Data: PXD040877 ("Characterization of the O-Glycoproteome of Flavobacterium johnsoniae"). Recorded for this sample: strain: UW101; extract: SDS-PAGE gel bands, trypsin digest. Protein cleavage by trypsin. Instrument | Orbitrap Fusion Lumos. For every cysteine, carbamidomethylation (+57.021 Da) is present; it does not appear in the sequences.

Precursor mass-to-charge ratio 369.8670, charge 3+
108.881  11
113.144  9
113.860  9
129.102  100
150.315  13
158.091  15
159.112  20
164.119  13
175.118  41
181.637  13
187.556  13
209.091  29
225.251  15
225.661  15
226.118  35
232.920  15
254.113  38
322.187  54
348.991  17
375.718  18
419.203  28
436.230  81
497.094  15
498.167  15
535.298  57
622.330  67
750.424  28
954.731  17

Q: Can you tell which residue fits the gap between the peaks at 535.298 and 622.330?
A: Difference 87.032, in line with serine (S) (residue mass 87.032).

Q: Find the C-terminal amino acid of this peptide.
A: That is arginine (R).

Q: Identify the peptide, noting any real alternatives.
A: NKDKSVNFR
Probability correct: 98%

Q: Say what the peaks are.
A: 158.091: y1-NH3 | 175.118: y1 | 226.118: b2-NH3 | 322.187: y2 | 375.718: y6++ | 419.203: y3-NH3 | 436.230: y3 | 535.298: y4 | 622.330: y5 | 750.424: y6